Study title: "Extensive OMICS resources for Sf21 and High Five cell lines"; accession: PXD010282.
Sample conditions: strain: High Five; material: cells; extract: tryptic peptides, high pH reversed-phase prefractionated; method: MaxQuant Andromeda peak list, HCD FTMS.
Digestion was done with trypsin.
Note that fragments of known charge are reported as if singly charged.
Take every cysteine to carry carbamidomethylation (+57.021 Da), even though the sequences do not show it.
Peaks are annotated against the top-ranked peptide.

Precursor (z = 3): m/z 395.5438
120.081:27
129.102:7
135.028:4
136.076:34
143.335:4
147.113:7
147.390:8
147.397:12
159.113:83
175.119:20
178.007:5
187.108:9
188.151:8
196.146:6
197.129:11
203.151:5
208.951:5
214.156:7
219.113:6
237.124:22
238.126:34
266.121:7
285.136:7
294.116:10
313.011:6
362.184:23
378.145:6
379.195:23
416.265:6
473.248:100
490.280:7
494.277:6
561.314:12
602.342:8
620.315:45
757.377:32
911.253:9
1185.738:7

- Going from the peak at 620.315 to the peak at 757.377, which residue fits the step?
  Observed difference: 137.062. Matching residue: histidine (H). Residue mass: 137.059.

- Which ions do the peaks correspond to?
  175.12 → y1 +R
473.25 → y4 +PSN
237.12 → y4^2+
620.32 → y5 +F
757.38 → y6 +H
379.20 → y6^2+
187.11 → b2 +SV
159.11 → a2
285.14 → int HF
120.08 → imm F

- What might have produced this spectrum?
  SVQLHFPSNR (0.99)

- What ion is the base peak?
  The ion y4 gives the peak at m/z 473.248; it corresponds to the last 4 residues (PSNR), charge 1+.

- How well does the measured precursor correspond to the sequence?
  The calculated m/z is 395.5439, so the error is -0.2 ppm.